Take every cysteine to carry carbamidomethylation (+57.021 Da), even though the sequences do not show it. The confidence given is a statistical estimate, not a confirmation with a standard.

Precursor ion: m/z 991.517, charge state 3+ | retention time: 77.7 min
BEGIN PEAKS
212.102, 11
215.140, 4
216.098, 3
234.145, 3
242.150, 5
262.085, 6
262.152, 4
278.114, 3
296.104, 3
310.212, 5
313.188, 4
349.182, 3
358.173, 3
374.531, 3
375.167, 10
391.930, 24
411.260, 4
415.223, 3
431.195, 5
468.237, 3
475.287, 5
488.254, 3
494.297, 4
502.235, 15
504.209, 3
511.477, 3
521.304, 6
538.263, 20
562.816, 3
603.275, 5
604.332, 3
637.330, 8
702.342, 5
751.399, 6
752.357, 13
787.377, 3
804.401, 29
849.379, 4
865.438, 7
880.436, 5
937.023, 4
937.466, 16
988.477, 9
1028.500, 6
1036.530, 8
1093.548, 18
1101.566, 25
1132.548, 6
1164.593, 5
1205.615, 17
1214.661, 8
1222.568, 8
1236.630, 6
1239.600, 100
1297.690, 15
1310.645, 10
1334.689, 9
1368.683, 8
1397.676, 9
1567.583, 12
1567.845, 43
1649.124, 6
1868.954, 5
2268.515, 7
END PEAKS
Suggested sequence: KNQATNFPSLITIFSAPNYLDVYNNK
Estimated confidence: strong
Mods: none; Elemental formula: C136H206N34O41; Matched intensity: 53%; Cleavages seen: 13 of 25; Source protein: Serine/threonine-protein phosphatase (A0A3Q0KL25); Location: 292-317; Species: Schistosoma mansoni; Observed mass: 2971.529 Da
Identified fragments: [(538.26, "y4+"), (637.33, "y5+"), (752.36, "y6+"), (865.44, "y7+"), (1028.50, "y8+"), (1239.60, "y10+"), (1310.65, "y11+"), (1397.68, "y12+"), (1036.53, "y18++"), (804.40, "b7+"), (988.48, "b9+"), (1101.57, "b10+"), (1214.66, "b11+"), (358.17, "y3-NH3+"), (1222.57, "y10-NH3+"), (787.38, "b7-NH3+"), (1297.69, "b12-H2O+"), (212.10, "int. PN"), (215.14, "int. IT"), (216.10, "int. TN"), (278.11, "int. NY"), (375.17, "int. PNY"), (411.26, "int. PSLI"), (603.28, "int. PNYLD"), (702.34, "int. PNYLDV")]

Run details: The sample analysed here came from Schistosoma mansoni. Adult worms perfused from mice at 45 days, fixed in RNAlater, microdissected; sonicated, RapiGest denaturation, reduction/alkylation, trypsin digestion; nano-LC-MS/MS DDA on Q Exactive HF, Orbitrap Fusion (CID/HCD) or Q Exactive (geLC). Conditions of this sample: material: esophageal fragment; time: adult, 45 days after mouse infection. Proteins were proteolysed with trypsin.